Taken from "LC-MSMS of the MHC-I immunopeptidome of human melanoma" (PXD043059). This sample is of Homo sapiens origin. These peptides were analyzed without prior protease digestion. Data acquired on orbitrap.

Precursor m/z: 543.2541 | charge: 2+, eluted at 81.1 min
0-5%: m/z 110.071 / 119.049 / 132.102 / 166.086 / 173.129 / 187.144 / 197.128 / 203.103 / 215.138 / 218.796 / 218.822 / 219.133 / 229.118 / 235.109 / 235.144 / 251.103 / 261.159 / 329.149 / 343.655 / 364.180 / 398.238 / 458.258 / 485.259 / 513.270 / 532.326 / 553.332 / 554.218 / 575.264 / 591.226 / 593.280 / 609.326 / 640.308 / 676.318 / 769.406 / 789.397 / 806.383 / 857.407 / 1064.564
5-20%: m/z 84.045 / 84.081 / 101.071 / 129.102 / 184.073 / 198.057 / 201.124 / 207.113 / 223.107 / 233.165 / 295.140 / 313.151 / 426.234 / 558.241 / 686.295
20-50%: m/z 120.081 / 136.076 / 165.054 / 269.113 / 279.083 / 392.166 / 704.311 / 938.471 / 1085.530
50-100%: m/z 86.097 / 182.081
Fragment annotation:
182.081: y(1)
269.113: y(2)
938.471: y(8)
279.083: b(2)
392.166: b(3)
704.311: b(6)
251.103: y(2)-H2O
558.241: b(5)-H2O
640.308: b(6)-CH4SO
686.295: b(6)-H2O
676.318: a(6)
173.129: internal-IS-CO
201.124: internal-IS
295.140: internal-PSQ-H2O
313.151: internal-PSQ
426.234: internal-IPSQ
513.270: internal-PSQIS
84.045: imm. Q-NH3
86.097: imm. L/I
101.071: imm. Q
136.076: imm. Y
Possible identities:
1. M[Oxidation]MIPSQISY (confidence 0.55)
2. MM[Oxidation]IPSQISY (confidence 0.45)
Organism: Homo sapiens
Measured neutral mass: 1084.494 Da